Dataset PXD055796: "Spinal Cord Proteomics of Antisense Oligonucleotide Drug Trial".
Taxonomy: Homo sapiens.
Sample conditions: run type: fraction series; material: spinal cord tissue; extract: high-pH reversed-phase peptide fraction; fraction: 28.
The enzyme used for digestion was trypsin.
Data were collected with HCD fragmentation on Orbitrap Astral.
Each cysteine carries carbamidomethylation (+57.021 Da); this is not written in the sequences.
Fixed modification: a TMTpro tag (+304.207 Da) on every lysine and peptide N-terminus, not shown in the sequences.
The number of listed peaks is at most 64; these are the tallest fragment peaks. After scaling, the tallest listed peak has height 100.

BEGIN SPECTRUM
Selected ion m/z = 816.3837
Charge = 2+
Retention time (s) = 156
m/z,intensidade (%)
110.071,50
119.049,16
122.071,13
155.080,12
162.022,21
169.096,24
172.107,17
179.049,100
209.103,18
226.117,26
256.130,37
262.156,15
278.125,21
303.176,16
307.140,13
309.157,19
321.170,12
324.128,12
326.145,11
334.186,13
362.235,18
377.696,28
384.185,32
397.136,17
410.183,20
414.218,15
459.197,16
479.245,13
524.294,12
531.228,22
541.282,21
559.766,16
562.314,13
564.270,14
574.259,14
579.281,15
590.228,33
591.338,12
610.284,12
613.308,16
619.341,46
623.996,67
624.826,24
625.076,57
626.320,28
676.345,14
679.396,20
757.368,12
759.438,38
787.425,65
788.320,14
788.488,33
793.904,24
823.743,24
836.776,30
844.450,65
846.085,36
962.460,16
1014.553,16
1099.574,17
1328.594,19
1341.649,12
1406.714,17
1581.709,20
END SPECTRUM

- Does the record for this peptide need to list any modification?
  No modifications to list.

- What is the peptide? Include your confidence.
  GEAGPAGPTGPAGEC - confident, 99%

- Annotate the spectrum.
  y1	179.05
y6	590.23
y8	788.32
b1	362.24
b3	562.31
b4	619.34
b6	787.43
b7	844.45
b10	1099.57
a6	759.44
internal-AGP	226.12
internal-GPT	256.13

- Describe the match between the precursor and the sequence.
  The calculated value is m/z 816.3864, and the resulting error is -3.3 ppm.

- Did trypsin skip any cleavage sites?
  None.